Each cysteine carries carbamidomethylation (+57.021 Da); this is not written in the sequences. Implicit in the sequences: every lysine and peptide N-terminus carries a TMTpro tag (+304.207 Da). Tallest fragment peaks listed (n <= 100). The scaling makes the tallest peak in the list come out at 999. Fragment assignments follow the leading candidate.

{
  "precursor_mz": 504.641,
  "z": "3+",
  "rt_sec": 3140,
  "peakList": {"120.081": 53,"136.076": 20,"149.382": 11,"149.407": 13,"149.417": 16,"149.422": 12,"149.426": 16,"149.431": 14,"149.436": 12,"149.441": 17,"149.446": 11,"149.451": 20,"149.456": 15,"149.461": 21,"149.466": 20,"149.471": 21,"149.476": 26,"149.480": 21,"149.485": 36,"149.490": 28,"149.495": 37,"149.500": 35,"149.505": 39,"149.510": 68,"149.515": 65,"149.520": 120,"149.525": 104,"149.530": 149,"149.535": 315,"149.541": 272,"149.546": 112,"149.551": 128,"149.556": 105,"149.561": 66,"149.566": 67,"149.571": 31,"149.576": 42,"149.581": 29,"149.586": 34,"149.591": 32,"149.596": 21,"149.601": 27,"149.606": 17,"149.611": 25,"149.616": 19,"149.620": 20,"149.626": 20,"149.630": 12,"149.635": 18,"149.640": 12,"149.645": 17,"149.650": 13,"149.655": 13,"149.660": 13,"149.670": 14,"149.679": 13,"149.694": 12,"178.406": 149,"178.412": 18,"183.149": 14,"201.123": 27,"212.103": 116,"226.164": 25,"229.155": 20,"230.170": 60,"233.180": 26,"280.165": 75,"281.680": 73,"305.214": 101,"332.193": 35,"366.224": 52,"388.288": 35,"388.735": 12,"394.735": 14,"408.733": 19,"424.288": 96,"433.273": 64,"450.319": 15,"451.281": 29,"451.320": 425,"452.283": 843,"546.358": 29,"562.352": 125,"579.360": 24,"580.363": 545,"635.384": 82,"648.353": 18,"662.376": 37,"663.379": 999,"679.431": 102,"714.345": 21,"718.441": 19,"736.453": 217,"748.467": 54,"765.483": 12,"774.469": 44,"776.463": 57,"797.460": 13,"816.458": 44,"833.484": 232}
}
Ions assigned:
  451.320 y1 +K
  226.164 y1^2+
  580.363 y2 +E
  679.431 y3 +V
  736.453 y4 +G
  452.283 b1 +F
  663.379 b3 +PN
  776.463 b4 +I
  833.484 b5 +G
  562.352 y2-18
  281.680 y2-18^2+
  718.441 y4-18
  816.458 b5-17
  424.288 a1
  635.384 a3
  748.467 a4
  212.103 PN internal
  120.081 F immonium
  305.214 tag ion
Peptide call: FPNIGVEK
Match probability: 99%
Mods: only the fixed ones
Elemental formula: C58[13C]14H116N12[15N]4O18
Monoisotopic mass: 1510.9005 Da
Matched intensity: 56%
Bond coverage: 6 of 7
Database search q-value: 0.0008
Protein match: Disintegrin and metalloproteinase domain-containing protein 10 (ADAM10, O14672)
Residues: 292-299
Residues the ladder does not order: P2-N3

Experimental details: Sample organism: Homo sapiens. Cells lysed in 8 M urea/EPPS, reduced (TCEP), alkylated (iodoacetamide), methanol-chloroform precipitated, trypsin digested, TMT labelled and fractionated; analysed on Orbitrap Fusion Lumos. Digestion was done with trypsin. Mass spectrometer: Orbitrap Fusion Lumos. Fragmentation method: HCD.